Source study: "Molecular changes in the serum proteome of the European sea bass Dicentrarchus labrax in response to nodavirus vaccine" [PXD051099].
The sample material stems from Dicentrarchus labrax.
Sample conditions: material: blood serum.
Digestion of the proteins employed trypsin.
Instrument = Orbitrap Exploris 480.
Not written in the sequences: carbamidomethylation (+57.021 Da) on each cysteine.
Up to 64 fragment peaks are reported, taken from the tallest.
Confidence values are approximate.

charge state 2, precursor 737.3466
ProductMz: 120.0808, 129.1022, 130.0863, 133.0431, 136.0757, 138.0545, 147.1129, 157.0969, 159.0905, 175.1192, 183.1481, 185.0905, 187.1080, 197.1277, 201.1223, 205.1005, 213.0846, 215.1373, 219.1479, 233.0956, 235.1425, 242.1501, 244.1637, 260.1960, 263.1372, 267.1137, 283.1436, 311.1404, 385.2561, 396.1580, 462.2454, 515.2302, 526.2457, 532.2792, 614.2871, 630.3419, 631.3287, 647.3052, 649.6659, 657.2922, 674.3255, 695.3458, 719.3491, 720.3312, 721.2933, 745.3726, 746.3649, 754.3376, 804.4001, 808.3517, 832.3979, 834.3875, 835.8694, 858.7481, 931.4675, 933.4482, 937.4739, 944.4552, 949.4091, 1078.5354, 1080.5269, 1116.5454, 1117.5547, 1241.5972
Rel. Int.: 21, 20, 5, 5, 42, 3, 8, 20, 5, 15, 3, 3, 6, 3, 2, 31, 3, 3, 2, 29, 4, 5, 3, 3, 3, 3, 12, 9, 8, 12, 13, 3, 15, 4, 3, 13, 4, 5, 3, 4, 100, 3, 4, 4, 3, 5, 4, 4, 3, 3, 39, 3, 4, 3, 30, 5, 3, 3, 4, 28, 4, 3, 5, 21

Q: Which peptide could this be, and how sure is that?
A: TMYFVSDNMPLR (0.99)

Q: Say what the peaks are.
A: 175.12 y1 | 385.26 y3 | 630.34 y5 | 745.37 y6 | 832.40 y7 | 931.47 y8 | 1078.54 y9 | 1241.60 y10 | 233.10 b2 | 396.16 b3 | 205.10 a2 | 187.11 VS internal | 283.14 YF-CO internal | 311.14 YF internal | 120.08 Imm-F | 136.08 Imm-Y

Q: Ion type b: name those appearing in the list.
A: b2 and b3.

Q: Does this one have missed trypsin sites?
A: No missed sites.

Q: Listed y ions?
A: y1, y3, y5, y6, y7, y8, y9 and y10.

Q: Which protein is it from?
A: Vitellogenin domain-containing protein (apobb.1, A0A8C4GX89), residues 687 to 698; the same sequence is also encoded elsewhere (other genes: 2).